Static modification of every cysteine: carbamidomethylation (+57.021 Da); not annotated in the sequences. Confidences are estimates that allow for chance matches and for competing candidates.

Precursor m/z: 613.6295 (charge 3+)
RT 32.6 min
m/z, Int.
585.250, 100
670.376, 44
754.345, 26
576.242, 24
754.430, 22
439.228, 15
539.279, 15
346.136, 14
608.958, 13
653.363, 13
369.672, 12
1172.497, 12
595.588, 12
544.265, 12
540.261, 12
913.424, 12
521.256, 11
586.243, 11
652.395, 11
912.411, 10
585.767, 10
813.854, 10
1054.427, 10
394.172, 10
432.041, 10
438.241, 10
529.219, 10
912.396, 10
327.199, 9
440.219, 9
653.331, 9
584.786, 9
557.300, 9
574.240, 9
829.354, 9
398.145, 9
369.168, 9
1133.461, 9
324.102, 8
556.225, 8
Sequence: VITENIPCGTTGTTCSK
How sure: 90%
Elemental formula: C74H127N21O29S2
Precursor error: +6.3 ppm
Bond coverage: 6 of 16
Ions assigned: 394.172 is y3 | 539.279 is b5-18 | 540.261 is b5-17 | 557.300 is b5 | 576.242 is y11-18^2 | 585.250 is y11^2 | 653.363 is b6-17 | 670.376 is b6 | 754.345 is y7 | 813.854 is y15^2 | 912.411 is y9 | 1054.427 is y10-18

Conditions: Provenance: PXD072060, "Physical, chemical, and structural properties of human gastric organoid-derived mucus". Species in the dataset: Homo sapiens and Sus scrofa domesticus. Digested with trypsin. The data come from Bruker Daltonics timsTOF series.